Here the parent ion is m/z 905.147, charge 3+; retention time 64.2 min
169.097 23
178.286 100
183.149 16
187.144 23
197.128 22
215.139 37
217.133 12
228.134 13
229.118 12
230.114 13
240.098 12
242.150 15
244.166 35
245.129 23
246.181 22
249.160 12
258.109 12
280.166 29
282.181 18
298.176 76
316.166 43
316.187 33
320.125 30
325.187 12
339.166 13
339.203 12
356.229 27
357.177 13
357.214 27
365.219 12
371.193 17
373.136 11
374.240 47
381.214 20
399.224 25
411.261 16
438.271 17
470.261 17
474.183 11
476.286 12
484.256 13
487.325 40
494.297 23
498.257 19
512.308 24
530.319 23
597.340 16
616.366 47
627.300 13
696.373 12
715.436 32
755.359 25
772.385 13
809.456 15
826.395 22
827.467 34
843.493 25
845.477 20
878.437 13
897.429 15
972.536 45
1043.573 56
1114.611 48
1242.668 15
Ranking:
* LTTLTPFAPALTDEQAAEQVEIQVK (0.99)
Calculated monoisotopic mass: 2712.4222 Da | Intensity explained: 72% | Bonds covered: 14 of 24 | Precursor neutral mass: 2712.419 Da
Interpreted peaks:
169.097  int AP
187.144  a2
197.128  b2-H2O
215.139  b2
217.133  int PF-CO
228.134  int QV
229.118  int VE
230.114  int EQ-CO
240.098  int EQ-H2O
242.150  int IQ
244.166  y4^2
245.129  int PF
246.181  y2
258.109  int EQ
282.181  int PAL
298.176  b3-H2O
316.166  int PFA
316.187  b3
339.166  int EQV-H2O
356.229  y3-H2O
357.177  int EQV
357.214  y3-NH3
371.193  int EIQ
373.136  int DEQ
374.240  y3
411.261  b4-H2O
470.261  int QVEI
474.183  int TDEQ
484.256  int PFAPA
487.325  y4
498.257  int PALTD
512.308  b5-H2O
530.319  b5
597.340  int PFAPAL
616.366  y5
627.300  int PALTDE
715.436  y6
827.467  b8-H2O
843.493  y7
845.477  b8
972.536  y8
1043.573  y9
1114.611  y10
1242.668  y11

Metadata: Species sampled: Escherichia coli. The sample: run type: fraction series; strain: K12; material: affinity pull-down eluate from cell lysate; genotype: SPA-tagged yacL; treatment: anti-FLAG pull-down, bait YacL; extract: sulfo-SDA crosslinked tryptic peptides, peptide size exclusion fraction; fraction: SEC fraction 07. The proteins had been digested by trypsin. Data were collected on Orbitrap Fusion Lumos.